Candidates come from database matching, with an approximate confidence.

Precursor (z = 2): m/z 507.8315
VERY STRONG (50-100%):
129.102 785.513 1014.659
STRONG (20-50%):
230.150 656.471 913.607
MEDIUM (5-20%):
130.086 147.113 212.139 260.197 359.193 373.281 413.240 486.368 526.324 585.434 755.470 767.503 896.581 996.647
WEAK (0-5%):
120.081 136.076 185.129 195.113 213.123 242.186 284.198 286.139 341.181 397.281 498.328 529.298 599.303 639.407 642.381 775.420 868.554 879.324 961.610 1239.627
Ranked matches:
1) TKEAVLLLK (prob. 99%)
Elemental formula: C47H87N11O13; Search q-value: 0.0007; Protein: Large ribosomal subunit protein uL4 (RPL4, P36578); Position in protein: 164-172; Protein's organism: Homo sapiens; Residues whose order the peaks leave open: none
Interpreted peaks: y1-18 at 129.102; y7 at 785.513; precursor at 1014.659; b2 at 230.150; y6 at 656.471; y8 at 913.607; y1 at 147.113; y2 at 260.197; b3 at 359.193; b7 at 755.470; b2-18 at 212.139; y5 at 585.434; y3 at 373.281; y1-17 at 130.086; y4 at 486.368; y7-18 at 767.503; y8-17 at 896.581; int EAVL at 413.240; b6 at 642.381; b3-18 at 341.181; b2-17 at 213.123; b5 at 529.298; b8 at 868.554; int AVLL at 397.281; y2-18 at 242.186; int AVL at 284.198

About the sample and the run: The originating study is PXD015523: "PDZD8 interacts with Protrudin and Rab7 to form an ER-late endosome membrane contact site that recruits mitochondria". Source organism: Homo sapiens. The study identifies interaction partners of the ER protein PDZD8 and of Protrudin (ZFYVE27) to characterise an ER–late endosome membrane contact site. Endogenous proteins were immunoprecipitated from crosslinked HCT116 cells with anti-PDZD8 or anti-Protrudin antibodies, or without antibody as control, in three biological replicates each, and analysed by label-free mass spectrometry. Enzymatic digestion was performed using trypsin. The measurements were made on Q Exactive Plus. Fragment m/z values are singly charged equivalents where a charge could be assigned, and as recorded otherwise.